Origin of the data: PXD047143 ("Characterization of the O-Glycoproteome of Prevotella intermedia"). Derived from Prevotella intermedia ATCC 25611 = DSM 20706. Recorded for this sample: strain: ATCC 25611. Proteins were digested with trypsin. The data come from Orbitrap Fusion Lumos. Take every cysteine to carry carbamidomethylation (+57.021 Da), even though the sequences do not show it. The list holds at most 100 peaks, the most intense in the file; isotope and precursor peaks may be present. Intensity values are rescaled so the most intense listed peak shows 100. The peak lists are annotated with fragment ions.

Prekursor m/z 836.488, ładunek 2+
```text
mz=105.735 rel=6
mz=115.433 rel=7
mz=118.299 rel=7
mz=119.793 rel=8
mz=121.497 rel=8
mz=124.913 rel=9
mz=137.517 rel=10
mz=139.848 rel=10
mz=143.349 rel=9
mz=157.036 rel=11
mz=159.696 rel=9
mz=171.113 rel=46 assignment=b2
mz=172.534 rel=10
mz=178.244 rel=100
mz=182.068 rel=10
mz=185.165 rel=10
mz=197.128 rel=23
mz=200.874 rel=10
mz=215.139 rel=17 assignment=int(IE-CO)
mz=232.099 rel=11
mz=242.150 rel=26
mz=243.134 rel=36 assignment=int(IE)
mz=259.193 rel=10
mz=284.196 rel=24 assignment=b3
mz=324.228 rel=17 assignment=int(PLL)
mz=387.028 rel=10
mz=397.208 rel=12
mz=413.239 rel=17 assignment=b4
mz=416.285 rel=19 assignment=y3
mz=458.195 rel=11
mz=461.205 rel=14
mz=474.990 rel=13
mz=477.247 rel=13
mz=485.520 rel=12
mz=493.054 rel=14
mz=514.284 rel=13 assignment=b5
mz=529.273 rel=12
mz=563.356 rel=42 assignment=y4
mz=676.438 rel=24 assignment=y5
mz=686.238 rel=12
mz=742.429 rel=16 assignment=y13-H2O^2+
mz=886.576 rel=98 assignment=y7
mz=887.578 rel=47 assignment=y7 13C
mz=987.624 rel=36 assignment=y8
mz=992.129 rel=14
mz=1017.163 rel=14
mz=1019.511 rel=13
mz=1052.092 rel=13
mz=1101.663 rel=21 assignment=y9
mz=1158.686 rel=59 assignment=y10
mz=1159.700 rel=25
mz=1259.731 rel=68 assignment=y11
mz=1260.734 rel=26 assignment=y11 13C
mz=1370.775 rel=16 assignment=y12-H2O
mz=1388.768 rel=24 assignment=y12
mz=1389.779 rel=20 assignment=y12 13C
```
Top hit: VAIETGNTPLLFK(fo)LK
Confidence in the match: 75%
Alternative assignments: VAIETGNTPLLFKLK(fo) (confidence 15%)
The peaks do not settle the modification site.
Neutral mass: 1670.961 Da